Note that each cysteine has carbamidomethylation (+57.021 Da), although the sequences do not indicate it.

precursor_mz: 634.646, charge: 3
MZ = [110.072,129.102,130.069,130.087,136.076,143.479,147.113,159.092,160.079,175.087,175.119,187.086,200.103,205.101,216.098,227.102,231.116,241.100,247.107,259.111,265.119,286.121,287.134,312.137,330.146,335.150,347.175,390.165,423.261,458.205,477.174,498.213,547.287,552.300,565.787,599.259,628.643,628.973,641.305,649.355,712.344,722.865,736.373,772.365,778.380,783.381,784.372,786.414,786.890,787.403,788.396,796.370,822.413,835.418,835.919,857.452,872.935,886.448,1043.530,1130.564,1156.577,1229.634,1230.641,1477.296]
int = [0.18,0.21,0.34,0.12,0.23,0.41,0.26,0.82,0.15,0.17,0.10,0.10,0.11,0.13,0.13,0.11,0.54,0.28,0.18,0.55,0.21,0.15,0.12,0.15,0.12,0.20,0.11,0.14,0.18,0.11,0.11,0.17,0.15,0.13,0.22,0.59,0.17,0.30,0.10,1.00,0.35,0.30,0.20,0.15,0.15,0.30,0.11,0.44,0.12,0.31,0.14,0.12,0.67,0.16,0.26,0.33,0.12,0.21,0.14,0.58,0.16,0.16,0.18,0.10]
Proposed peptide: (+26.02)-MTAQSQVSWAHPEYIK (confidence 80%)
Peak assignments: [(110.072, "immonium H"), (129.102, "y1-H2O+"), (130.069, "a1+"), (130.087, "y1-NH3+"), (136.076, "immonium Y"), (147.113, "y1+"), (159.092, "immonium W"), (200.103, "int. AQ"), (216.098, "int. QS"), (227.102, "int. PE"), (231.116, "a2+"), (241.100, "b2-H2O+"), (259.111, "b2+"), (287.134, "int. AQS"), (312.137, "b3-H2O+"), (330.146, "b3+"), (390.165, "int. PEY"), (423.261, "y3+"), (458.205, "b4+"), (552.300, "y4+"), (565.787, "y9++"), (628.643, "precursor-H2O+++"), (628.973, "precursor-NH3+++"), (649.355, "y5+"), (722.865, "y12++"), (772.365, "b7+"), (778.380, "y13-NH3++"), (786.414, "y6+"), (786.890, "y13++"), (822.413, "y14++"), (857.452, "y7+"), (872.935, "y15++"), (1043.530, "y8+"), (1130.564, "y9+"), (1229.634, "y10+"), (1230.641, "y10+ isotope")]

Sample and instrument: Sampled organism(s): Caenorhabditis elegans. Experimental condition: treatment: BS3 cross-linking; dose: 0.5 mM BS3; extract: in-gel trypsin digest of cross-linked bands. Cleavage enzyme: trypsin. For these measurements the instrument was Orbitrap Ascend.